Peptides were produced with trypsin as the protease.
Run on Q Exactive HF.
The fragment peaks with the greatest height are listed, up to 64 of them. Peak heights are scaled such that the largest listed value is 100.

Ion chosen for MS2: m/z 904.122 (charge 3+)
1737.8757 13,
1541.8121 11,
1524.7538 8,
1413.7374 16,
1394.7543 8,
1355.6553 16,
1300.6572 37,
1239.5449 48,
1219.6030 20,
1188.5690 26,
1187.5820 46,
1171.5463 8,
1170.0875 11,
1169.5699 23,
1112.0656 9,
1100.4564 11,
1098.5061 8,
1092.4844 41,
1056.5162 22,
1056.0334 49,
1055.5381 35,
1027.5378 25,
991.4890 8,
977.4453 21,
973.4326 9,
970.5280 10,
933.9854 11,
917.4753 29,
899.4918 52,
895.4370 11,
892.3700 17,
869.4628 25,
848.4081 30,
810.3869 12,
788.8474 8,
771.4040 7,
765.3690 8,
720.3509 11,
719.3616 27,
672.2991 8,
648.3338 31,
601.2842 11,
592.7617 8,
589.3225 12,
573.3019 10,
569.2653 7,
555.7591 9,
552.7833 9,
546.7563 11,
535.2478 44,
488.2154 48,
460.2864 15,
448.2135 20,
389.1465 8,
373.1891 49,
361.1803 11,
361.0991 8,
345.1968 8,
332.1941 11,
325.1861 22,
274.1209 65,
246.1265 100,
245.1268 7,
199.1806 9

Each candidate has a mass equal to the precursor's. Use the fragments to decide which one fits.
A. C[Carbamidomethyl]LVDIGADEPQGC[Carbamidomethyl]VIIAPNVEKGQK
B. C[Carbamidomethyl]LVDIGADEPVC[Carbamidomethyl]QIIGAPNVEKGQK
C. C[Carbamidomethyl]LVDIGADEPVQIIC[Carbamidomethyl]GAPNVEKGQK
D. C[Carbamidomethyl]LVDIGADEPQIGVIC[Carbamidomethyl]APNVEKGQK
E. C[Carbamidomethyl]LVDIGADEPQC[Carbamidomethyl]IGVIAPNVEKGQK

C fits best.

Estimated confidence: 99%
Interpreted peaks:
a_2: 246.1265
b_2: 274.1209
int(PVQ): 325.1861
y_3: 332.1941
a_3: 345.1968
b_3: 373.1891
y_4: 460.2864
b_4: 488.2154
y_5: 589.3225
y_14²⁺: 771.4040
y_16²⁺: 869.4628
y_8: 899.4918
y_17²⁺: 933.9854
y_9: 970.5280
b_9: 973.4326
y_18²⁺: 991.4890
y_10: 1027.5378
y_20²⁺: 1055.5381
y_20²⁺ M+1: 1056.0334
y_21²⁺: 1112.0656
b_11: 1169.5699
y_11: 1187.5820
y_12: 1300.6572
y_13: 1413.7374
y_14-NH3: 1524.7538
y_14: 1541.8121